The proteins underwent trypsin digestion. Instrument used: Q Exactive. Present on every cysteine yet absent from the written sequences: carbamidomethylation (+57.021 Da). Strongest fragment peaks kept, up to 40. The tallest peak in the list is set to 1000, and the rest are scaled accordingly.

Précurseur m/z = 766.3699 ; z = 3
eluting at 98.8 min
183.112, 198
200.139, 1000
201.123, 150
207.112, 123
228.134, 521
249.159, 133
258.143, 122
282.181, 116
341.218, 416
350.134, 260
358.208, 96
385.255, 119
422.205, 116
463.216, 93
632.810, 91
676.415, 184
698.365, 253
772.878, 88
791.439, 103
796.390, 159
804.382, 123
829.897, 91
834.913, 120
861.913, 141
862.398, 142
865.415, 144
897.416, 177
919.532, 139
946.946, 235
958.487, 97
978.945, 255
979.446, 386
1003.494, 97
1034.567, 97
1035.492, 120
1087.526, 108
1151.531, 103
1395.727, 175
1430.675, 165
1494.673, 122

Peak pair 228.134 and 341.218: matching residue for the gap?
A difference of 113.084 is observed; it matches leucine or isoleucine (L/I), residue mass 113.084.

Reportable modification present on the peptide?
Reportable modification: yes; oxidation on M17.

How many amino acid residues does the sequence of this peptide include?
Length: 19 residues.

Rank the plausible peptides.
* NLIYADIDDIETRDEVM(ox)QK 99%

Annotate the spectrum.
200.139	a2+
228.134	b2+
258.143	y2-NH3+
341.218	b3+
350.134	YAD internal
358.208	y3-CH4SO+
422.205	y3+
463.216	IYAD internal
632.810	y10++
804.382	y13++
865.415	y15-CH4SO++
897.416	y15++
946.946	y16-CH4SO++
978.945	y16++
979.446	y16++ isotope
1003.494	y17-CH4SO++
1035.492	y17++
1151.531	y9+
1430.675	y12-CH4SO+
1494.673	y12+

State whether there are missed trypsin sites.
The number of missed sites is 1: after R13.